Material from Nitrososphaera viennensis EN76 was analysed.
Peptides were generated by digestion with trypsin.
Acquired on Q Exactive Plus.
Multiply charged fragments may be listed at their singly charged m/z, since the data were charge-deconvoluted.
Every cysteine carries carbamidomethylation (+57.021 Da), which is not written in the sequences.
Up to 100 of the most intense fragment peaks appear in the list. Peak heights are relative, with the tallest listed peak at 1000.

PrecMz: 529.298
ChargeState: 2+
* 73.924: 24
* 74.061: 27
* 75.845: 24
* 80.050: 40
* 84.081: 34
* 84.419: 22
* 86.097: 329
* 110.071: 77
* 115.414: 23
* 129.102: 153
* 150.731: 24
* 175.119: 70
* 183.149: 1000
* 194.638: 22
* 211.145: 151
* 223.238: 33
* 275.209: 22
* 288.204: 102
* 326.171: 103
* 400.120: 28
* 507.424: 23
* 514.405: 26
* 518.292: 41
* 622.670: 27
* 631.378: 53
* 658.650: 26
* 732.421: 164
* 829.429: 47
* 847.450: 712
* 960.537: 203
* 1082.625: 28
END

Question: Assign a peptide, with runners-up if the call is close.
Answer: PIDTLTELR
Confidence in the match: high
Other candidates: n/a

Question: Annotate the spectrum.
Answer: 183.149 = a(2), 847.450 = y(7), 86.097 = imm(L/I), 960.537 = y(8), 732.421 = y(6), 211.145 = b(2), 326.171 = b(3), 288.204 = y(2), 175.119 = y(1), 631.378 = y(5), 518.292 = y(4), 74.061 = imm(T)

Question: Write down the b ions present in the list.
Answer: b2 and b3.

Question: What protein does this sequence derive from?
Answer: Archaeal thermosome (thsA, A0A060HVX6), residues 463 to 471.

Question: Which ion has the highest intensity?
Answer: The signal at m/z 183.149 is annotated a(2): the first 2 residues (PI), charge 1+, minus CO.